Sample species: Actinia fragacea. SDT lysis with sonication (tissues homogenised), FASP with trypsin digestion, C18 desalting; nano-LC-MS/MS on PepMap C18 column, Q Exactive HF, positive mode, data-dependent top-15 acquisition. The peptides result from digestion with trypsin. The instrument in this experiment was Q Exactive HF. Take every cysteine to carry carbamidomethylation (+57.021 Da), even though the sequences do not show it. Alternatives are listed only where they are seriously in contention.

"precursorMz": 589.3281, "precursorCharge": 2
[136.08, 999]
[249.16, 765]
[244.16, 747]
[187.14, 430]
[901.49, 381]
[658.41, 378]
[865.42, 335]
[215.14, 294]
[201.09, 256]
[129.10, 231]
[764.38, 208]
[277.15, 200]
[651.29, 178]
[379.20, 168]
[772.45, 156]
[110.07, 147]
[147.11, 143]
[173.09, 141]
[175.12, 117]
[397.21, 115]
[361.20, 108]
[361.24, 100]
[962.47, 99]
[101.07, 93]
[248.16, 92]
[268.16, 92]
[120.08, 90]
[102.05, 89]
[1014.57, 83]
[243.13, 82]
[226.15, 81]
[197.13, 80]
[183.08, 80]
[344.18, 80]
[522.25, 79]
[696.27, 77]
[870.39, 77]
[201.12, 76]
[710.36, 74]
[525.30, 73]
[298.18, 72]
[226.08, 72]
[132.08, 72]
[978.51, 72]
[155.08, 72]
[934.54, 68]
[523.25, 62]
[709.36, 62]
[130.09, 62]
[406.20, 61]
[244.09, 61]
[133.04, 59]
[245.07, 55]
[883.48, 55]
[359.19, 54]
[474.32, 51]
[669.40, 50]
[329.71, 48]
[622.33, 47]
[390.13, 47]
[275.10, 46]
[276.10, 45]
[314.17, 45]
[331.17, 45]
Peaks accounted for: {"136.08": "imm. Y", "249.16": "a2", "901.49": "y8", "658.41": "y6", "129.10": "y1-18", "277.15": "b2", "772.45": "y7", "147.11": "y1", "361.24": "y3", "248.16": "y2", "102.05": "imm. E", "1014.57": "y9", "298.18": "int(PSL)", "130.09": "y1-17", "406.20": "b3", "883.48": "y8-18", "474.32": "y4", "329.71": "y6^2"}
Possible identities:
- YLENPSLLTK, probability 99%
Formula: C54H88N12O17
Monoisotopic mass: 1176.6390 Da
Precursor error: +2.2 ppm
Backbone bonds with an ion: 8 of 9
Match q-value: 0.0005
From protein: Lamina-associated polypeptide 2-like isoform X1 (LOC116301086, A0A6P8IGT1)
Precursor neutral mass: 1176.642 Da
Order not fixed by the main ion series: P5-S6